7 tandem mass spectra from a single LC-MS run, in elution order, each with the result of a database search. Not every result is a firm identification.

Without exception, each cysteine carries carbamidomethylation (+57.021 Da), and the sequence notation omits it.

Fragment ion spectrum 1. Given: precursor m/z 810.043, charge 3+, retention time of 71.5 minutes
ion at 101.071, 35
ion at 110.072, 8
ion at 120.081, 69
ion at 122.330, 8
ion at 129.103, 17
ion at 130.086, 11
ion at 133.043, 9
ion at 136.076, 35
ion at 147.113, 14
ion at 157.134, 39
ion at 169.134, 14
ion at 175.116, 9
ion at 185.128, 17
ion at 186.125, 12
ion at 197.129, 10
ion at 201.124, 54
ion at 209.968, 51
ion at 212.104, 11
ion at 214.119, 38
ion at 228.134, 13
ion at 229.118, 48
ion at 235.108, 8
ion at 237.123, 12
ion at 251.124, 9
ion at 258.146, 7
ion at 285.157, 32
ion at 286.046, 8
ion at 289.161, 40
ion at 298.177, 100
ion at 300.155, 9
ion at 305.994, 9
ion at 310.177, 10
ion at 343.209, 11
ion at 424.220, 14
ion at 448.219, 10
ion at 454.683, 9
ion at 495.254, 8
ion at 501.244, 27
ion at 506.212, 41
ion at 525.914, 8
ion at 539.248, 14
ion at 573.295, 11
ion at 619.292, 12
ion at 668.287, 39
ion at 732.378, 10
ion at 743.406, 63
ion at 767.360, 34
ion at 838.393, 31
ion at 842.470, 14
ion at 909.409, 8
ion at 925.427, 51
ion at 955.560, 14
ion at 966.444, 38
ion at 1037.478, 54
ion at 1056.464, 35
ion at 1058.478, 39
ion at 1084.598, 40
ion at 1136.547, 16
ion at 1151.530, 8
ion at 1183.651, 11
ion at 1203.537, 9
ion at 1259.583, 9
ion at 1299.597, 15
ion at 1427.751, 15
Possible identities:
* LAQTLDGHNCLFMSAVEDNYK as its M+2 isotope (probable)
Mods: only the fixed ones; Calculated mass: 2425.1042 Da; Share of listed intensity explained: 35%; Cleavages seen: 11 of 20; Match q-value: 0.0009; Residues whose order the peaks leave open: L1-A2, Q3-L11
Ion assignments:
| m/z | ion |
|---|---|
| 147.113 | y1+ |
| 310.177 | y2+ |
| 424.220 | y3+ |
| 539.248 | y4+ |
| 668.287 | y5+ |
| 767.360 | y6+ |
| 838.393 | y7+ |
| 925.427 | y8+ |
| 1056.464 | y9+ |
| 1203.537 | y10+ |
| 185.128 | b2+ |
| 129.103 | y1-H2O+ |
| 130.086 | y1-NH3+ |
| 1299.597 | y11-NH3+ |
| 157.134 | a2+ |
| 258.146 | internal-SAV |
| 300.155 | internal-AVE |
| 101.071 | imm(Q) |
| 110.072 | imm(H) |
| 120.081 | imm(F) |
| 133.043 | imm(C(cam)) |
| 136.076 | imm(Y) |

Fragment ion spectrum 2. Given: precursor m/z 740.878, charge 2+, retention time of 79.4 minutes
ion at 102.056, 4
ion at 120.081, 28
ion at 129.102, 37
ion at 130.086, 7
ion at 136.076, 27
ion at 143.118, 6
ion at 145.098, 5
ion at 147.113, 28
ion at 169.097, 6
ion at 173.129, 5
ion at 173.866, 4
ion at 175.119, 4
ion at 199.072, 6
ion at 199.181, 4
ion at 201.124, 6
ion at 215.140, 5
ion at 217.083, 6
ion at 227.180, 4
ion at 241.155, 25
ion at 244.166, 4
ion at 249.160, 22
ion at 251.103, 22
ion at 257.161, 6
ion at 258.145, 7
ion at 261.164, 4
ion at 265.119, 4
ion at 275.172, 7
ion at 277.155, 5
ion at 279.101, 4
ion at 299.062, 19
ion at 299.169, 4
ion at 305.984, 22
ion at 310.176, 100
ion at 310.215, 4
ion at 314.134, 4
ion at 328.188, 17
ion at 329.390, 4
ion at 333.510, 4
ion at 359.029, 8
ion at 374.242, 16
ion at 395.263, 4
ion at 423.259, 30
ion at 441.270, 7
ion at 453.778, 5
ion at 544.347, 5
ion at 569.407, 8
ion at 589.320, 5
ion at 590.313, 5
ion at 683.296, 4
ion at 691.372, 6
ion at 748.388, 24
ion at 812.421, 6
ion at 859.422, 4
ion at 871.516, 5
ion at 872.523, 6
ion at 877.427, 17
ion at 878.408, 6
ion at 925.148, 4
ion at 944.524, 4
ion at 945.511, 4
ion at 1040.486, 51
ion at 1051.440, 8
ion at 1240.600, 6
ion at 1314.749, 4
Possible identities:
* (fo)-IVSIYEGTSEVQK (probable)
Mods: formylation on the N-terminus; Calculated mass: 1479.7457 Da; Share of listed intensity explained: 66%; Cleavages seen: 10 of 12; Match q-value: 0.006; Residues whose order the peaks leave open: I1-V2, S9-E10
Ion assignments:
| m/z | ion |
|---|---|
| 147.113 | y1+ |
| 275.172 | y2+ |
| 374.242 | y3+ |
| 590.313 | y5+ |
| 691.372 | y6+ |
| 748.388 | y7+ |
| 877.427 | y8+ |
| 1040.486 | y9+ |
| 1240.600 | y11+ |
| 241.155 | b2+ |
| 328.188 | b3+ |
| 441.270 | b4+ |
| 129.102 | y1-H2O+ |
| 130.086 | y1-NH3+ |
| 257.161 | y2-H2O+ |
| 258.145 | y2-NH3+ |
| 859.422 | y8-H2O+ |
| 310.176 | b3-H2O+ |
| 423.259 | b4-H2O+ |
| 173.129 | internal-SI-CO |
| 199.072 | internal-SE-H2O |
| 201.124 | internal-SI |
| 217.083 | internal-SE |
| 249.160 | internal-IY-CO |
| 277.155 | internal-IY |
| 102.056 | imm(E) |
| 136.076 | imm(Y) |

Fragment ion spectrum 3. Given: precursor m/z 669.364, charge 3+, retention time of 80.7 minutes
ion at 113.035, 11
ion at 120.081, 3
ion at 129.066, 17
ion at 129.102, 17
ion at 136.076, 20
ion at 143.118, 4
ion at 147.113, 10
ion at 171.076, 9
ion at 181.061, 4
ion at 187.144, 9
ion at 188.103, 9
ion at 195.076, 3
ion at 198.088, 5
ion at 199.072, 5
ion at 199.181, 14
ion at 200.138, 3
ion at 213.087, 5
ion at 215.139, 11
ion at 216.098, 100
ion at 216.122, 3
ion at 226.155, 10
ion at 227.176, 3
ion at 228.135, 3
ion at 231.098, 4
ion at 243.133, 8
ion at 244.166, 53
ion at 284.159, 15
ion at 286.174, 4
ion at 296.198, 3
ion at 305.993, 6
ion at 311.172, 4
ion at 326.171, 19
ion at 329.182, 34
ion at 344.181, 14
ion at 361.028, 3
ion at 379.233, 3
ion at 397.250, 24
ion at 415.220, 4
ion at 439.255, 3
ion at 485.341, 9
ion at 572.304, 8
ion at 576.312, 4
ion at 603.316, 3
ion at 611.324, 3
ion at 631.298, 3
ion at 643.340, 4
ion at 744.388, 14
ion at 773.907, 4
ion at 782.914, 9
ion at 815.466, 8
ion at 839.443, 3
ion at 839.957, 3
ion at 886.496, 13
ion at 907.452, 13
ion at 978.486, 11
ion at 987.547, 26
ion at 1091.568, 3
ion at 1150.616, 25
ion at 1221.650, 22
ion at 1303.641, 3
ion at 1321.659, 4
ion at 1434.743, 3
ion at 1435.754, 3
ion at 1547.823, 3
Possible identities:
* TNLIETIAYTANTN(deam)KIPK (possible)
* TNLIETIAYTAN(deam)TNKIPK (possible)
These differ only in where the modification sits.
Ion assignments, taking the likeliest candidate:
| m/z | ion |
|---|---|
| 147.113 | y1+ |
| 244.166 | y2+ |
| 485.341 | y4+ |
| 815.466 | y7+ |
| 886.496 | y8+ |
| 987.547 | y9+ |
| 1150.616 | y10+ |
| 1221.650 | y11+ |
| 611.324 | y11++ |
| 1435.754 | y13+ |
| 782.914 | y14++ |
| 839.443 | y15++ |
| 216.098 | b2+ |
| 329.182 | b3+ |
| 129.102 | y1-H2O+ |
| 226.155 | y2-H2O+ |
| 1547.823 | y14-NH3+ |
| 773.907 | y14-H2O++ |
| 198.088 | b2-H2O+ |
| 199.072 | b2-NH3+ |
| 311.172 | b3-H2O+ |
| 188.103 | a2+ |
| 187.144 | internal-TI-CO |
| 199.181 | internal-LI-CO |
| 200.138 | internal-NL-CO |
| 213.087 | internal-ET-H2O |
| 215.139 | internal-TI |
| 227.176 | internal-LI |
| 228.135 | internal-NL |
| 231.098 | internal-ET |
| 243.133 | internal-IE |
| 286.174 | internal-TIA |
| 326.171 | internal-IET-H2O |
| 344.181 | internal-IET |
| 415.220 | internal-ETIA |
| 136.076 | imm(Y) |

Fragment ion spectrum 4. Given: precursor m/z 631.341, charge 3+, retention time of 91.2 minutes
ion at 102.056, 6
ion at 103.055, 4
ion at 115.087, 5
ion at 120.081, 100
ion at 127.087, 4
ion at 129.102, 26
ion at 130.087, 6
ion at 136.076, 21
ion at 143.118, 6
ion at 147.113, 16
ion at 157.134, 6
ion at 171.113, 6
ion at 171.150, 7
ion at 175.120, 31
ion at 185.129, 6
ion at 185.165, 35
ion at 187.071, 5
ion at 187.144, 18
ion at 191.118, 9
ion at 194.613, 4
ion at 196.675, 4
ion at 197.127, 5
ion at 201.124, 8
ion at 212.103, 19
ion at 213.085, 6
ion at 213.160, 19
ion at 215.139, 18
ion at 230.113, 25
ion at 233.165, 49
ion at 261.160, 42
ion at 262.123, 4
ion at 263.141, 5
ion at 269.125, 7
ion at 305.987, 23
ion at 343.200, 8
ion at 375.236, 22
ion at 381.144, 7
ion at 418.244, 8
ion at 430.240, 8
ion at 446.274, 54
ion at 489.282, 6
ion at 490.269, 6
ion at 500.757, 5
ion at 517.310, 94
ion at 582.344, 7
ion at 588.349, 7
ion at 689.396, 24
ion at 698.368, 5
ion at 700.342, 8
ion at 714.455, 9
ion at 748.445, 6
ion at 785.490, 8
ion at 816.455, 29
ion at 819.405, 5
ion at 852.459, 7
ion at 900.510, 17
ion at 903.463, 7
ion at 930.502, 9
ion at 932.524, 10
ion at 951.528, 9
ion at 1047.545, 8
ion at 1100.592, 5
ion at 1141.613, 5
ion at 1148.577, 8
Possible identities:
* FLITQFGGPNGELAASLR as its M+1 isotope (probable)
Mods: none; Calculated mass: 1889.9999 Da; Share of listed intensity explained: 59%; Cleavages seen: 8 of 17; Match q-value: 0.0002; Residues whose order the peaks leave open: F1-L2, I3-F6, G7-P9, G11-L13, S16-L17
Ion assignments:
| m/z | ion |
|---|---|
| 175.120 | y1+ |
| 375.236 | y3+ |
| 446.274 | y4+ |
| 517.310 | y5+ |
| 816.455 | y8+ |
| 930.502 | y9+ |
| 1141.613 | y12+ |
| 261.160 | b2+ |
| 233.165 | a2+ |
| 157.134 | internal-LA-CO |
| 185.129 | internal-LA |
| 187.071 | internal-GE |
| 187.144 | internal-IT-CO |
| 197.127 | internal-IT-H2O |
| 201.124 | internal-SL |
| 212.103 | internal-PN |
| 215.139 | internal-IT |
| 230.113 | internal-TQ |
| 269.125 | internal-GPN |
| 343.200 | internal-ITQ |
| 490.269 | internal-ITQF |
| 102.056 | imm(E) |
| 120.081 | imm(F) |

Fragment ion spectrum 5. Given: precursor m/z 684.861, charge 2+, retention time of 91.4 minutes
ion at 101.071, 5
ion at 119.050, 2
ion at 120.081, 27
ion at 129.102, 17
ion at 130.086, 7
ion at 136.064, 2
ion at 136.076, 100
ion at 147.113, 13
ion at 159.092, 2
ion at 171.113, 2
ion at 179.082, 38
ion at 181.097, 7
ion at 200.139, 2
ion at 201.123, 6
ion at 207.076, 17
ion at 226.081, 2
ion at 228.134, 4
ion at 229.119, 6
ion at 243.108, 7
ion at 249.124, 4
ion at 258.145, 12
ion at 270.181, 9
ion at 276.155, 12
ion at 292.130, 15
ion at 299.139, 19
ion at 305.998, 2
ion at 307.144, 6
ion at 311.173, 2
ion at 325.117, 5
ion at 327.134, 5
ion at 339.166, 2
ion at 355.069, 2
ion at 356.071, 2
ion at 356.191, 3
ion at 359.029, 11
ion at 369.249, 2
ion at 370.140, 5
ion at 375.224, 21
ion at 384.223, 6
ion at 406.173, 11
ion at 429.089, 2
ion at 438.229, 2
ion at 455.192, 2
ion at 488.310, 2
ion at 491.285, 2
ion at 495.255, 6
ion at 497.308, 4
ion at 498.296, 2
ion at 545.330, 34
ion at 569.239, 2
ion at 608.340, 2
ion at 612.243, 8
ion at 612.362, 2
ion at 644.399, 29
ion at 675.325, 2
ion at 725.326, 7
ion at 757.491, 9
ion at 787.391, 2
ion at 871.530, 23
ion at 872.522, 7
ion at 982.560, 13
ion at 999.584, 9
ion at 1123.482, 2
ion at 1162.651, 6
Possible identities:
* (carb)-YYQNIVGIVEK (probable)
Mods: carbamylation on the N-terminus; Calculated mass: 1367.7085 Da; Share of listed intensity explained: 75%; Cleavages seen: 10 of 10; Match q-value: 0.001; Residues whose order the peaks leave open: none
Ion assignments:
| m/z | ion |
|---|---|
| 147.113 | y1+ |
| 276.155 | y2+ |
| 375.224 | y3+ |
| 488.310 | y4+ |
| 545.330 | y5+ |
| 644.399 | y6+ |
| 871.530 | y8+ |
| 999.584 | y9+ |
| 1162.651 | y10+ |
| 207.076 | b1+ |
| 370.140 | b2+ |
| 612.243 | b4+ |
| 725.326 | b5+ |
| 129.102 | y1-H2O+ |
| 130.086 | y1-NH3+ |
| 258.145 | y2-H2O+ |
| 982.560 | y9-NH3+ |
| 179.082 | a1+ |
| 171.113 | internal-GI |
| 200.139 | internal-NI-CO |
| 201.123 | internal-VE-CO |
| 228.134 | internal-NI |
| 229.119 | internal-VE |
| 243.108 | internal-QN |
| 270.181 | internal-IVG |
| 292.130 | internal-YQ |
| 356.191 | internal-QNI |
| 369.249 | internal-VGIV |
| 384.223 | internal-NIVG |
| 406.173 | internal-YQN |
| 101.071 | imm(Q) |
| 136.076 | imm(Y) |

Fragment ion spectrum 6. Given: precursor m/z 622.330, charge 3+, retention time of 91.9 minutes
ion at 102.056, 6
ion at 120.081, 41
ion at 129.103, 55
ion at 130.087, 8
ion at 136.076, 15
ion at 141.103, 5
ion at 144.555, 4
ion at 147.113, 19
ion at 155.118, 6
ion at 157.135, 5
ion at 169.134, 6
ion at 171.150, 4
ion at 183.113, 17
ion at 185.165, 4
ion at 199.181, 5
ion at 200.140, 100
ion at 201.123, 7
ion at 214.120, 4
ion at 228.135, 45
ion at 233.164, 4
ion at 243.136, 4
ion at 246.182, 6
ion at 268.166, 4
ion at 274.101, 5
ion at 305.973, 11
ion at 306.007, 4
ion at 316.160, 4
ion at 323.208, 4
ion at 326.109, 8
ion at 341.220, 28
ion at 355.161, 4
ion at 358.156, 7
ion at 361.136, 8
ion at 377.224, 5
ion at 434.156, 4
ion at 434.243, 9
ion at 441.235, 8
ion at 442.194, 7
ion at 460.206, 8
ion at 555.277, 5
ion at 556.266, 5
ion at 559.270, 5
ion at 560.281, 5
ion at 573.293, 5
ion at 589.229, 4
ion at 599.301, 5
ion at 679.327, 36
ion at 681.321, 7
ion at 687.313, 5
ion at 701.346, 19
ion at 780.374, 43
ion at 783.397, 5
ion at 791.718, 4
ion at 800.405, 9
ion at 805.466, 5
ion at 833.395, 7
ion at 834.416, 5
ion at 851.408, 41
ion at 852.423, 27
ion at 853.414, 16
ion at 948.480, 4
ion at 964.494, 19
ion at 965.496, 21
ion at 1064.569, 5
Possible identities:
* NLISSADVVIATGGMGMVK as its M+2 isotope (confident)
Mods: none; Calculated mass: 1861.9642 Da; Share of listed intensity explained: 64%; Cleavages seen: 12 of 18; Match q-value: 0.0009; Residues whose order the peaks leave open: N1-L2, S4-D7, G13-M15
Ion assignments:
| m/z | ion |
|---|---|
| 147.113 | y1+ |
| 246.182 | y2+ |
| 377.224 | y3+ |
| 434.243 | y4+ |
| 679.327 | y7+ |
| 780.374 | y8+ |
| 851.408 | y9+ |
| 964.494 | y10+ |
| 228.135 | b2+ |
| 341.220 | b3+ |
| 701.346 | b7+ |
| 800.405 | b8+ |
| 129.103 | y1-H2O+ |
| 130.087 | y1-NH3+ |
| 833.395 | y9-H2O+ |
| 323.208 | b3-H2O+ |
| 783.397 | b8-NH3+ |
| 200.140 | a2+ |
| 183.113 | internal-IS-H2O |
| 201.123 | internal-IS |
| 274.101 | internal-SAD |
| 361.136 | internal-SSAD |
| 965.496 | y10+ M+1 |

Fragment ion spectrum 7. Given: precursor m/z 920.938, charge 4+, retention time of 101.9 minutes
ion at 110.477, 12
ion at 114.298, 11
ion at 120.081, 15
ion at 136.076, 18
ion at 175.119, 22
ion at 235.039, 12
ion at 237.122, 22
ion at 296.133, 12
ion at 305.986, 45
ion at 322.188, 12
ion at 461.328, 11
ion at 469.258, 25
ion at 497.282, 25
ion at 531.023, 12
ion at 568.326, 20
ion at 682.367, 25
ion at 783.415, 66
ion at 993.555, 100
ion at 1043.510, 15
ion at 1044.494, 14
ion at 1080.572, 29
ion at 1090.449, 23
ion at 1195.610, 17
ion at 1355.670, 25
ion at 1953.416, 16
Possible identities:
* TSNTETANVGDIITYTVTLDN(deam)TCDSPLTNVFFR (possible)
* TSNTETANVGDIITYTVTLDNTCDSPLTNVFFR as its M+1 isotope (unlikely)
* TSN(deam)TETANVGDIITYTVTLDNTCDSPLTNVFFR (unlikely)
* TSNTETAN(deam)VGDIITYTVTLDNTCDSPLTNVFFR (unlikely)
The extra dalton could be deamidation or an isotope peak.
Ion assignments, taking the likeliest candidate:
| m/z | ion |
|---|---|
| 175.119 | y1+ |
| 322.188 | y2+ |
| 469.258 | y3+ |
| 568.326 | y4+ |
| 682.367 | y5+ |
| 783.415 | y6+ |
| 993.555 | y8+ |
| 497.282 | y8++ |
| 1080.572 | y9+ |
| 1195.610 | y10+ |
| 120.081 | imm(F) |
| 136.076 | imm(Y) |

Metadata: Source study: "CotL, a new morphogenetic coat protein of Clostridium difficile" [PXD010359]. The sample analysed here came from Clostridioides difficile 630. Sample conditions: strain: 630; material: spores; extract: total spore proteins, urea 8 M. Digest: trypsin. Which instrument and fragmentation? Q Exactive HF and HCD.